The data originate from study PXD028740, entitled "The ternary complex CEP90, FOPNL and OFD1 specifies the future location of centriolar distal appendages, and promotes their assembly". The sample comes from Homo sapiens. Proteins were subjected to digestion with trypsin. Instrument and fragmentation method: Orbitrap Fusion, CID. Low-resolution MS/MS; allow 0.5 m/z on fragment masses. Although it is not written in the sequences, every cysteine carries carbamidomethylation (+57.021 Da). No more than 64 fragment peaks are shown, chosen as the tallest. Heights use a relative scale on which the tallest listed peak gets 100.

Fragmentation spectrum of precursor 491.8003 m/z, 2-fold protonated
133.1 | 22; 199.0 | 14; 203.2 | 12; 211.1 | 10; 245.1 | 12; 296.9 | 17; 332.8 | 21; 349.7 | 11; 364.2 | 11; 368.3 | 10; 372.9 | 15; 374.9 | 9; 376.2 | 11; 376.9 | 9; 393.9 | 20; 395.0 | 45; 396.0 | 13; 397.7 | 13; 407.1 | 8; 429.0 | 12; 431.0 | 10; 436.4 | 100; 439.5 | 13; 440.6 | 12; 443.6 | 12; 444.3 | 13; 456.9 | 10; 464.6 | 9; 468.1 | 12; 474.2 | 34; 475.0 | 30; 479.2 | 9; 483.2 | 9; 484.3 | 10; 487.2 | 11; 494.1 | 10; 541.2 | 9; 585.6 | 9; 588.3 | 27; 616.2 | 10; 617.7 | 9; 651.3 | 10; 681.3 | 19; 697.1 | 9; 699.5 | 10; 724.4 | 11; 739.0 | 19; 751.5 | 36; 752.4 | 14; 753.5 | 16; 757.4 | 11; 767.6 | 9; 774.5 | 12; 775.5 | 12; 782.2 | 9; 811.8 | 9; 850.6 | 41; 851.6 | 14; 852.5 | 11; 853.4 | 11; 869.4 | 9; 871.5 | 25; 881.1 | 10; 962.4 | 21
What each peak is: y_1 at 133.1 | y_4 at 474.2 | y_6 at 699.5 | y_8 at 869.4 | b_7 at 751.5 | b_8 at 850.6 | b_7 isotope at 752.4 | b_8 isotope at 851.6
Top candidate: LGLKPLEVN
Match confidence: secure, 99%
Not ruled out: none close
Error: +0.2 ppm
Share of listed intensity explained: 18%
Bonds covered: 5 of 8
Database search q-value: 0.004
Protein match: U4/U6.U5 tri-snRNP-associated protein 1 (SART1, O43290)
Specificity: one end was not made by the enzyme
Order not fixed by the main ion series: G2-L3, K4-P5, L6-E7